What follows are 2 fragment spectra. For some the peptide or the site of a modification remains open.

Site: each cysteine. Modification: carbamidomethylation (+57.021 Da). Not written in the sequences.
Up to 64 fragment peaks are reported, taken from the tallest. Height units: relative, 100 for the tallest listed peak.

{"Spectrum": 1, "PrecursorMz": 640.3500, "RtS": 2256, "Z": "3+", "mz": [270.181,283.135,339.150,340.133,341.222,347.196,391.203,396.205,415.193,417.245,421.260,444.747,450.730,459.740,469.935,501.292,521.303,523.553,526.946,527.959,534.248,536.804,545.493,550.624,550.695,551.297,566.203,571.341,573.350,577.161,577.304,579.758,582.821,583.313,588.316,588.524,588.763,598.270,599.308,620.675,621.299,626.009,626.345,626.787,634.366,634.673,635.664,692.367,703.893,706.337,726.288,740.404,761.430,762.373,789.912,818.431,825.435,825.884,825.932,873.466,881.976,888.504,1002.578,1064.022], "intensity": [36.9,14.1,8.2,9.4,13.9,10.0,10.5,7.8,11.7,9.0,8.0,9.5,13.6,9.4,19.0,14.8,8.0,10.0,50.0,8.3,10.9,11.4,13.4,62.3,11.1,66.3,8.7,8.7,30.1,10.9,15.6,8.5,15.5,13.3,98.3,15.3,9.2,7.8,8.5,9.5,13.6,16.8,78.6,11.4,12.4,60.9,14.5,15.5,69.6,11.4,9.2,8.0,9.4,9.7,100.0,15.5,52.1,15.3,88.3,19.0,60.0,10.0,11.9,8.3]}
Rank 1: [+43.0058]-ILAGDKNYITVDELRR - 0.80 / another sequence or form - 0.20
Identified fragments: y(13)++ 789.912, y(15)+++ 588.316, y(14)++ isotope 825.932, y(11)++ 703.893, y(14)+++ 550.624, precursor-NH3+++ 634.673, y(15)++ 881.976, y(14)++ 825.435, y(13)+++ 526.946, b(2) 270.181, y(4) 573.350, y(15)-NH3++ 873.466, y(9)++ 582.821, y(8)++ 501.292, b(3) 341.222, b(8)-H2O++ 450.730, internal GDKN 415.193, y(7) 888.504, y(7)++ 444.747, b(8)++ 459.740

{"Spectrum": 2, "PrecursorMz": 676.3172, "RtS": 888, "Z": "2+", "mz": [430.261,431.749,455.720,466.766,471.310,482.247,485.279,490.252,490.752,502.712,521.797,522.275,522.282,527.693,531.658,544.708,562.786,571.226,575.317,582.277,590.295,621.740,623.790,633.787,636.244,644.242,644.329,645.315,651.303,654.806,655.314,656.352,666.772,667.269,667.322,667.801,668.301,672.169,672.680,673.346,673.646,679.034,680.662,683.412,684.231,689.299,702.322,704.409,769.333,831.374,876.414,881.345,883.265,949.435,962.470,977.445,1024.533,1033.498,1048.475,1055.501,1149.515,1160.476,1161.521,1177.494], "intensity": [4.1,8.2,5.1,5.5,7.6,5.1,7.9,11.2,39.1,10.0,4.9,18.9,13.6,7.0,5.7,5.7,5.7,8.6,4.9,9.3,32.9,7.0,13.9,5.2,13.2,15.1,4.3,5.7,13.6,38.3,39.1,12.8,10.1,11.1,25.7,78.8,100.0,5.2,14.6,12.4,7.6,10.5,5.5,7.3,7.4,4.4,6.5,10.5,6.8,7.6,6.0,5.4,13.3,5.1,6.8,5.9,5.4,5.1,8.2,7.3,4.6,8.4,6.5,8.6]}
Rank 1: [+43.0058]-EAETRAEFAER - 0.55 / another sequence or form - 0.45
Identified fragments: precursor-NH3++ isotope 668.301, precursor-NH3++ 667.801, y(10)++ 590.295, precursor-H2O++ 667.322, y(4) 522.275, y(5) 651.303, y(8)++ 490.252, b(10) 1177.494, b(10)-NH3 1160.476, b(9) 1048.475, y(8)-NH3 962.470, b(8) 977.445, a(10) 1149.515

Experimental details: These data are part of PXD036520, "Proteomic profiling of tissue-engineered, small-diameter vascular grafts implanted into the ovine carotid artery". The specimen is from Ovis aries. Digestion protease: trypsin. Measurements were performed with timsTOF Pro as the instrument.